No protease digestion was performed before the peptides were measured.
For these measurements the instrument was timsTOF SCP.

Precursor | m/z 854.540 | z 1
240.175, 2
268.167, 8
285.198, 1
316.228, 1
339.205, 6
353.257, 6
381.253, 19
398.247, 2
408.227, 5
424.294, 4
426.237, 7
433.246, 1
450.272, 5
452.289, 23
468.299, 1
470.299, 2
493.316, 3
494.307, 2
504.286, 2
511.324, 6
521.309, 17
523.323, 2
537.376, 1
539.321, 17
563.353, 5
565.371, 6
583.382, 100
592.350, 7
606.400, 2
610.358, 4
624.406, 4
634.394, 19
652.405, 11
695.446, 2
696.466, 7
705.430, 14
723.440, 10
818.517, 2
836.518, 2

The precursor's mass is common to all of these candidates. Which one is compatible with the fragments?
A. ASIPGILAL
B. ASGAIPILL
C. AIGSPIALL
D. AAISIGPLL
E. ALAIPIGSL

Answer: A

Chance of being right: 0.99
Ions assigned: {"int IPG": 268.167, "y3": 316.228, "int IPGI": 381.253, "a5": 398.247, "b5-H2O": 408.227, "b5": 426.237, "int PGILA": 452.289, "a6": 511.324, "b6-H2O": 521.309, "b6": 539.321, "y6": 583.382, "a7": 624.406, "b7-H2O": 634.394, "b7": 652.405, "a8": 695.446, "y7": 696.466, "b8-H2O": 705.430, "b8": 723.440, "prec-H2O": 836.518}